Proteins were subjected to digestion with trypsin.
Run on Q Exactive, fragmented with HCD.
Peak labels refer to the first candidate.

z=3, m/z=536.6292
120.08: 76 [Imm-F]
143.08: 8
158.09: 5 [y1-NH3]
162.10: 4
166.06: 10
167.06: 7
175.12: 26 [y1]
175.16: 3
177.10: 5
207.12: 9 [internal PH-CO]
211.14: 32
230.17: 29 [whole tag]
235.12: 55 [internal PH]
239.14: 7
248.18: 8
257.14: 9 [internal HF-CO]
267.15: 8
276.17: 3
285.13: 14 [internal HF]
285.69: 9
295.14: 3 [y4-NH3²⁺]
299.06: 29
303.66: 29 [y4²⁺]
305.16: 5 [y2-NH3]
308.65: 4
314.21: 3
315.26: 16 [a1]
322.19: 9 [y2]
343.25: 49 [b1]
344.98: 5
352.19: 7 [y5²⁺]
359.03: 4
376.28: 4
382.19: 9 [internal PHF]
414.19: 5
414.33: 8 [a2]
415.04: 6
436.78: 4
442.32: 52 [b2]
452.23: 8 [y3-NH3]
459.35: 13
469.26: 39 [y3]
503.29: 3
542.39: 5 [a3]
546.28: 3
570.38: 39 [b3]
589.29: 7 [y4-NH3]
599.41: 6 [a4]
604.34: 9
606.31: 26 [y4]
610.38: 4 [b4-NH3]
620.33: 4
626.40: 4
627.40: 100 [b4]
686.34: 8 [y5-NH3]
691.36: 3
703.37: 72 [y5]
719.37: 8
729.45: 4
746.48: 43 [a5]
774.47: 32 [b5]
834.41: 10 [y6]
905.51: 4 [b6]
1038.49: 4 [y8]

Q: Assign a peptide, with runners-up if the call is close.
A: [+229.1629]-LVQGFMPHFFR (99%)

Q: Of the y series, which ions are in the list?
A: y1, y2, y3, y4, y5, y6 and y8.